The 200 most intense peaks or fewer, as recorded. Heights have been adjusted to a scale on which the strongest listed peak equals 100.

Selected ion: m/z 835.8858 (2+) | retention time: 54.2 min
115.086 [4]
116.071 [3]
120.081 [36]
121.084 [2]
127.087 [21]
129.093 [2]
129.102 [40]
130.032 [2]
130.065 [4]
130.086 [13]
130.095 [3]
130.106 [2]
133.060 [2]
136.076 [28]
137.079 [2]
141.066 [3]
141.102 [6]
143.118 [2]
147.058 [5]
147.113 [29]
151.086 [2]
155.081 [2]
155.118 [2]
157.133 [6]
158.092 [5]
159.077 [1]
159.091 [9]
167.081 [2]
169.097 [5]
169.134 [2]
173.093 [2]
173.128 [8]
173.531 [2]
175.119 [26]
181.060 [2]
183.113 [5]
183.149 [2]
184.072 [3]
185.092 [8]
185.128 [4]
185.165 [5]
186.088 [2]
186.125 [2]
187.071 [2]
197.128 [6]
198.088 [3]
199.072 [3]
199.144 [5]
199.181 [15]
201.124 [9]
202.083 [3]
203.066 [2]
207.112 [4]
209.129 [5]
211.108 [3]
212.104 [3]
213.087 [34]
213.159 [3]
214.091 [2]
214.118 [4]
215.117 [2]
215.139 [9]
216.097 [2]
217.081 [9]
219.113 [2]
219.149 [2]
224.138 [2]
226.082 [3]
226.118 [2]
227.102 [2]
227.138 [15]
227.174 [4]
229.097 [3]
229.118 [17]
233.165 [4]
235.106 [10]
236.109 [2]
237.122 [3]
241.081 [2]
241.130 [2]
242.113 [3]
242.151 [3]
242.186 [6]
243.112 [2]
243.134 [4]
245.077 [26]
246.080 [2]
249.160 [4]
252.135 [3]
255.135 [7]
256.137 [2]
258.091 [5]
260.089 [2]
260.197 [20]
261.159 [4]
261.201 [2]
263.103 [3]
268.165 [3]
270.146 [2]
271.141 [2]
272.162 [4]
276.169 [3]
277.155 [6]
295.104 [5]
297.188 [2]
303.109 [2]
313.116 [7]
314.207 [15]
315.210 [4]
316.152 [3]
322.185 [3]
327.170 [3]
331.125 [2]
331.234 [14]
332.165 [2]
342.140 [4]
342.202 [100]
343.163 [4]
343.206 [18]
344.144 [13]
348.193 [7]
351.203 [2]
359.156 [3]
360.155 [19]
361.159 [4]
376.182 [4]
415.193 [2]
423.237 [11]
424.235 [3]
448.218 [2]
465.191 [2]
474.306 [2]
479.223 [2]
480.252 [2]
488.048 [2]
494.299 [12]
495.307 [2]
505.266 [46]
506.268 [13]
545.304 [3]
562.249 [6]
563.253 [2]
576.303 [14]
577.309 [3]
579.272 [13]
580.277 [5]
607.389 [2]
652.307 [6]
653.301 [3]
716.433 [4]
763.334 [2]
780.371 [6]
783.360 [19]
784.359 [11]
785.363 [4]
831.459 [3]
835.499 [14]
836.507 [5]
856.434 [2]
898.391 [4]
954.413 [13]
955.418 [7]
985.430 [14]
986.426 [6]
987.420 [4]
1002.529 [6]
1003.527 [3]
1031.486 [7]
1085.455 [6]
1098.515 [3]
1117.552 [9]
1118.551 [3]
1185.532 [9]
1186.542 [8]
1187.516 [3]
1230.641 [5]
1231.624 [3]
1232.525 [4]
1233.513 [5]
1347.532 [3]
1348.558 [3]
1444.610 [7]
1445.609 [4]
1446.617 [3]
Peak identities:
ion	m/z
y1	175.119
y2	276.169
y3	423.237
y6	652.307
y7	780.371
y8	954.413
y9	1085.455
y10	1232.525
y11	1347.532
y12	1444.610
b2	227.174
y1-NH3	158.092
y7-NH3	763.334
a2	199.181
Imm-F	120.081
Imm-F iso1	121.084
y8 iso1	955.418
y12 iso1	1445.609
y12 iso2	1446.617
Putative IDs:
1. IIPDFMC(pam)QGGDFTR (0.40)
2. something else (0.60)
Neutral mass: 1669.757 Da

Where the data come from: Enzyme: trypsin. Fragmentation was done with HCD.